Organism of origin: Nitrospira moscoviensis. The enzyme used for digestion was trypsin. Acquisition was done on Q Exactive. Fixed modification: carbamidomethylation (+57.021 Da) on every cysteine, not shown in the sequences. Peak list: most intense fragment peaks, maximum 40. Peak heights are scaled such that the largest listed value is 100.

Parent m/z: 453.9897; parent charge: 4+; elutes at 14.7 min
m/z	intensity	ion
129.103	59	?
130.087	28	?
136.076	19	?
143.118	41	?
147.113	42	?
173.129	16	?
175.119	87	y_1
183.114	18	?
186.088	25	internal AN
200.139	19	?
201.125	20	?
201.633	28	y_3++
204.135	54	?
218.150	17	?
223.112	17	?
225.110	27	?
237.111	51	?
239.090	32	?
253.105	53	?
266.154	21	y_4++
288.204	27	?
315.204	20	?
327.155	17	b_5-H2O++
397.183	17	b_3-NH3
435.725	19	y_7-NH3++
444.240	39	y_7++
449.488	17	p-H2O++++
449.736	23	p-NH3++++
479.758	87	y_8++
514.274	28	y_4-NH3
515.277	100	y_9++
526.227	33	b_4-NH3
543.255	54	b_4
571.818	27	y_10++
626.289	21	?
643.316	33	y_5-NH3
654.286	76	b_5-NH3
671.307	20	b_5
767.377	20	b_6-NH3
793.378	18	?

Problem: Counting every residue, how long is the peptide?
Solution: Residues: 15.

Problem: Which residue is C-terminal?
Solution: Arginine (R)

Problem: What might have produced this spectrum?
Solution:
1. QEREQLAANLEEARR - 99%

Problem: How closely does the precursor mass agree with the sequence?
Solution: Error +3.2 ppm vs. calculated m/z 453.9882.

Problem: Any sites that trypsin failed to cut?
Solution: Missed after R3 and R14; count 2.

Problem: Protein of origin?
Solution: OmpA-like domain-containing protein (NITMOv2_2507, A0A0K2GD97), residues 313 to 327.